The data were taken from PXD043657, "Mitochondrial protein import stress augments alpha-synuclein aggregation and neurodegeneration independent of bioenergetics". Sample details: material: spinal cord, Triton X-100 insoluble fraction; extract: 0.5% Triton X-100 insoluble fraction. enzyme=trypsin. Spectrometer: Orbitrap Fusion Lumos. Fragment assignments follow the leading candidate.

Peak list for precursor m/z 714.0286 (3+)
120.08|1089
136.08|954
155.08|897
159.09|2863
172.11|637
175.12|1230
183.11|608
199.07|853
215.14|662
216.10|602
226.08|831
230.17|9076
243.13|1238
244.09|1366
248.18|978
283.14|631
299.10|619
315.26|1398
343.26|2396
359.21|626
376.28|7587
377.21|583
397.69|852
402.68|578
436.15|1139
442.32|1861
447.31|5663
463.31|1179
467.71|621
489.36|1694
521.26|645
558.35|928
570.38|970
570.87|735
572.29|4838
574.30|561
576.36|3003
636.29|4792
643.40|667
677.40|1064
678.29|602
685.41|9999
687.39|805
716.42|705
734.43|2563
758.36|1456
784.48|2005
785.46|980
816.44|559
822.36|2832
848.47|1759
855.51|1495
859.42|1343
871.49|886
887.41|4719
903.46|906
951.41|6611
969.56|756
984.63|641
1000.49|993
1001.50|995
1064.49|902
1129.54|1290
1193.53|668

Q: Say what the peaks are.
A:
| m/z | ion |
|---|---|
| 376.28 | y1 +K(+229.16) |
| 447.31 | y2 +A |
| 576.36 | y3 +E |
| 677.40 | y4 +T |
| 734.43 | y5 +G |
| 848.47 | y6 +N |
| 377.21 | b1 +(+229.16)-M(+15.99) |
| 521.26 | b3 +SG |
| 636.29 | b4 +D |
| 822.36 | b5 +W |
| 951.41 | b6 +E |
| 1064.49 | b7 +L |
| 1193.53 | b8 +E |
| 558.35 | y3-H2O |
| 716.42 | y5-H2O |
| 572.29 | b4-CH4SO |
| 758.36 | b5-CH4SO |
| 887.41 | b6-CH4SO |
| 1000.49 | b7-CH4SO |
| 1129.54 | b8-CH4SO |
| 159.09 | imm(W) |
| 230.17 | intact tag |
| 1001.50 | b7-CH4SO isotope |

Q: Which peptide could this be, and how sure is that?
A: (+229.16)-M(+15.99)SGDWELEVNGTEAK(+229.16), 0.99

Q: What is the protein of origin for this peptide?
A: Complement component 1 Q subcomponent-binding protein, mitochondrial (C1qbp, O35658), residues 102 to 116.

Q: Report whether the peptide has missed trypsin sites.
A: Zero missed sites.

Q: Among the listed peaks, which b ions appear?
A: b1, b3, b4, b5, b6, b7 and b8.